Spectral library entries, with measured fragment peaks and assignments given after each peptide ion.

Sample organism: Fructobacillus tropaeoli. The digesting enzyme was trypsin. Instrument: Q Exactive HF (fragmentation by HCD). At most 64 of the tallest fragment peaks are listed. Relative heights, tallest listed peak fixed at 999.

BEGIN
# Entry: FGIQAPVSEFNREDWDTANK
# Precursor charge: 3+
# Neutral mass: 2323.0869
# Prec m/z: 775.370
69.07;24 | 70.07;132 "imm P" | 72.08;133 "imm V" | 74.06;22 "y1 2+" | 84.04;67 "imm E-H2O" | 84.08;79 "imm K-NH3" | 86.10;999 "imm L/I" | 87.06;31 "imm N" | 101.07;139 "imm Q" | 110.07;22
120.08;294 "imm F" | 129.10;160 "y1-H2O" | 130.09;43 "y1-NH3" | 131.12;42 | 136.08;46 | 141.10;23 "AP-CO internal" | 143.12;60 "GI-CO internal" | 147.11;79 "y1" | 155.08;34 | 169.10;19 "AP internal"
169.13;64 "PV-CO internal" | 171.11;56 "GI internal" | 172.11;46 "QA-CO internal" | 173.13;19 | 177.10;25 "a2" | 182.09;18 | 187.14;17 | 197.13;35 "PV internal" | 200.10;71 "QA internal" | 201.12;20
205.10;115 "b2" | 212.30;171 | 215.14;26 | 226.12;48 | 229.12;31 | 231.11;21 | 242.15;84 "IQ internal" | 244.13;42 "y2-NH3" | 261.16;120 "y2" | 273.16;19
276.13;32 | 288.20;19 | 290.19;19 "a3" | 299.17;70 "GIQ internal" | 303.74;37 | 315.20;50 | 318.18;54 "b3" | 330.14;25 | 332.19;45 "y3" | 335.21;36
348.16;20 | 358.16;37 | 361.22;33 | 370.21;27 "GIQA internal" | 387.16;28 | 389.22;19 | 404.19;22 | 433.24;96 "y4" | 446.24;46 "b4" | 472.25;28
489.28;33 "a5" | 517.28;29 "b5" | 548.27;17 "y5" | 734.34;17 "y6"
END
Confidence: 99%

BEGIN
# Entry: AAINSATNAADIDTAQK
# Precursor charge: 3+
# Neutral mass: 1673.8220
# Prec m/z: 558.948
60.05;36 "imm S" | 69.07;38 | 70.07;39 | 72.08;72 | 74.06;94 "y1 2+" | 84.05;37 "imm Q-NH3" | 84.08;95 "imm K-NH3" | 86.10;999 "imm L/I" | 87.06;155 "imm N" | 88.04;53 "imm D"
101.07;63 "imm Q" | 110.07;50 | 115.09;203 "a2" | 129.10;105 "y1-H2O" | 130.09;47 "y1-NH3" | 136.08;26 | 141.07;46 "SA-H2O internal" | 143.08;210 "b2" | 147.11;99 "y1" | 157.13;26
158.09;39 "NA-CO internal" | 159.08;51 "SA internal" | 186.09;38 "NA internal" | 187.07;58 "AD internal" | 198.09;41 "TN-H2O internal" | 199.07;26 "DT-H2O internal" | 200.10;26 "AQ internal" | 201.12;110 "DI-CO internal" | 202.08;63 "NS internal" | 212.32;190
216.10;49 "TN internal" | 217.08;46 "DT internal" | 228.13;60 "IN internal" | 229.12;53 "DI internal" | 244.17;48 | 249.10;39 | 256.16;44 "b3" | 257.16;47 "y2-H2O" | 258.11;30 "AAD internal" | 258.14;79 "y2-NH3"
270.11;44 "DTA-H2O internal" | 273.12;30 "NSA internal" | 275.17;86 "y2" | 287.14;30 "ATN internal" | 288.12;28 "DTA internal" | 301.15;26 "TAQ internal" | 303.71;28 | 344.15;47 | 346.21;93 "y3" | 356.16;32
374.17;26 "NSAT internal" | 415.19;24 | 426.25;29 | 427.19;29 | 430.23;26 "y4-NH3" | 445.20;35 | 447.26;156 "y4" | 457.24;28 "b5" | 498.22;31 | 516.24;26
562.28;202 "y5" | 675.36;75 "y6" | 790.40;91 "y7" | 861.42;26 "y8"
END
Confidence: 99%

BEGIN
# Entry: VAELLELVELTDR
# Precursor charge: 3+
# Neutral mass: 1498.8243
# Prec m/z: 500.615
55.05;76 | 56.05;15 | 70.07;50 | 72.08;999 "imm V" | 74.06;32 "imm T" | 84.04;78 "imm E-H2O" | 86.06;12 | 86.10;729 "imm L/I" | 102.06;154 "imm E" | 112.09;17 "imm R-NH3"
120.08;23 | 130.05;54 | 136.08;23 | 143.12;85 "a2" | 147.08;90 | 158.09;23 "y1-NH3" | 171.11;96 "b2" | 175.12;210 "y1" | 185.16;72 "LV-CO internal" | 197.13;66 "LT-H2O internal"
199.18;19 "LL-CO internal" | 201.09;48 "AE internal" | 201.12;49 "VE-CO internal" | 212.47;65 | 212.50;26 | 213.16;36 "LV internal" | 215.14;76 "LT internal" | 217.08;17 "TD internal" | 225.12;24 "EL-H2O internal" | 227.18;41 "LL internal"
229.12;49 "VE internal" | 243.13;95 "EL internal" | 246.15;24 | 273.12;24 "y2-NH3" | 290.15;47 "y2" | 300.15;70 "b3" | 303.74;24 | 314.17;85 "AEL internal" | 338.21;17 "ELL-H2O internal" | 342.20;42 "ELV internal"
356.22;52 "ELL internal" | 368.22;18 | 374.17;33 "y3-NH3" | 385.25;16 "a4" | 391.19;179 "y3" | 411.19;12 | 413.24;68 "b4" | 427.25;38 | 429.21;16 | 455.29;20
481.31;17 | 485.27;13 | 498.33;15 "a5" | 504.28;182 "y4" | 526.32;35 "b5" | 528.29;14 | 542.28;30 | 556.30;26 | 610.35;14 | 615.31;57 "y5-H2O"
627.37;16 "a6" | 633.32;248 "y5" | 655.37;37 "b6" | 732.39;48 "y6"
END
Confidence: 99%

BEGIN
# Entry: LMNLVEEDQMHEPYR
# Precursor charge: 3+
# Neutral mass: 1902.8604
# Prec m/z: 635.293
56.05;48 | 70.07;59 "imm P" | 72.08;288 "imm V" | 84.04;45 "imm E-H2O" | 84.08;38 | 86.10;999 "imm L/I" | 87.06;81 "imm N" | 88.04;26 "imm D" | 101.07;52 "imm Q" | 102.06;54 "imm E"
104.05;130 "imm M" | 110.07;46 "imm H" | 120.08;159 | 124.11;32 | 129.10;87 | 136.08;48 "imm Y" | 143.12;17 | 147.08;143 | 147.11;43 | 155.12;18
169.13;587 | 173.13;41 | 175.12;119 "y1" | 183.11;49 | 185.16;120 "LV-CO internal" | 187.14;99 | 200.14;240 "NL-CO internal" | 201.07;18 | 201.12;67 "VE-CO internal" | 212.69;157
213.16;165 "LV internal" | 215.14;75 | 217.11;18 | 217.14;440 "a2" | 228.11;24 | 228.13;176 "NL internal" | 229.12;55 "VE internal" | 233.16;182 | 244.09;25 "DQ internal" | 245.13;156 "b2"
246.09;85 "MN internal" | 249.16;17 | 261.09;22 | 261.16;61 | 277.12;22 | 294.14;131 | 303.73;55 | 314.21;28 | 327.20;82 "NLV internal" | 342.15;19
342.20;97 "LVE internal" | 359.17;188 "b3" | 373.13;20 "EDQ internal" | 375.23;49 | 405.18;22 | 413.22;29 | 435.23;261 "y3" | 444.26;23 | 474.30;18 | 489.27;19
564.28;69 "y4" | 701.33;57 "y5" | 716.80;20 "y11 2+" | 748.38;20
END
Confidence: 99%

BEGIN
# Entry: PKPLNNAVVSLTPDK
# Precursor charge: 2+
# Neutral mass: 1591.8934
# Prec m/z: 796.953
70.06;20 | 70.07;486 "imm P" | 72.08;44 "imm V" | 74.06;14 "imm T" | 84.08;111 "imm K-NH3" | 86.10;97 "imm L/I" | 99.09;23 | 110.07;31 | 120.08;21 | 129.09;20
129.10;999 "y1-H2O" | 130.09;25 "y1-NH3" | 136.08;18 | 147.11;110 "y1" | 165.10;12 | 171.11;11 "AV internal" | 175.12;22 | 183.15;154 "PL-CO internal" | 211.14;92 "PL internal" | 213.09;42 "PD internal"
215.14;44 "LT internal" | 226.15;373 "b2" | 243.13;53 | 254.15;46 | 262.14;49 "y2" | 285.15;11 "NAV internal" | 300.13;16 "NNA internal" | 303.72;46 | 303.76;18 | 325.19;68 "PLN internal"
338.21;11 | 341.18;45 "y3-H2O" | 356.22;11 | 359.19;464 "y3" | 367.23;29 | 394.21;12 | 404.22;14 | 422.20;21 | 439.23;31 "PLNN internal" | 460.24;97 "y4"
476.21;12 | 493.24;24 | 510.26;53 "PLNNA internal" | 541.28;11 | 592.31;16 | 598.31;18 | 609.34;35 "PLNNAV internal" | 660.35;67 "y6" | 675.87;13 "y13-NH3 2+" | 684.38;38 "y13 2+"
691.37;16 | 712.86;11 | 759.43;32 "y7"
END
Confidence: 99%

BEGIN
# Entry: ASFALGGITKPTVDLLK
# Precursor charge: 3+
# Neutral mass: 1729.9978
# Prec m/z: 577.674
60.05;51 "imm S" | 70.07;92 "imm P" | 72.08;110 "imm V" | 74.06;19 "y1 2+" | 83.06;84 | 84.05;21 | 84.08;113 "imm K-NH3" | 86.06;27 | 86.10;670 "imm L/I" | 110.07;21
113.07;62 | 120.07;15 | 120.08;999 "imm F" | 129.10;314 "y1-H2O" | 130.09;100 "y1-NH3" | 131.08;222 "a2" | 136.08;17 | 141.06;17 "b2-H2O" | 143.12;35 "LG-CO internal" | 147.11;215 "y1"
157.13;73 "AL-CO internal" | 159.08;179 "b2" | 159.09;18 | 169.13;20 | 171.11;33 "LG internal" | 183.15;31 | 185.13;54 "AL internal" | 191.12;115 "FA-CO internal" | 199.18;21 | 200.14;20
207.11;127 "SF-CO internal" | 212.14;26 "TK-H2O internal" | 214.08;18 | 215.14;16 "IT internal" | 219.11;132 "FA internal" | 228.13;77 "LGG internal" | 230.15;161 "TK internal" | 235.11;61 "SF internal" | 242.08;22 | 253.13;14
260.20;83 "y2" | 284.16;16 | 287.17;15 | 288.13;201 "b3-H2O" | 299.17;46 "ALGG internal" | 303.75;51 | 306.14;118 "b3" | 311.17;19 | 313.22;35 | 329.18;63 "GGIT internal"
349.19;27 "a4" | 373.28;71 "y3" | 377.18;46 "b4" | 384.26;35 | 401.22;15 | 412.26;19 | 413.20;39 "PTVD internal" | 488.31;17 "y4" | 526.28;30 "PTVDL internal" | 621.37;44 "y12 2+"
639.37;14 "PTVDLL internal" | 677.91;27 "y13 2+" | 713.94;14 | 785.47;86 "y7"
END
Confidence: 99%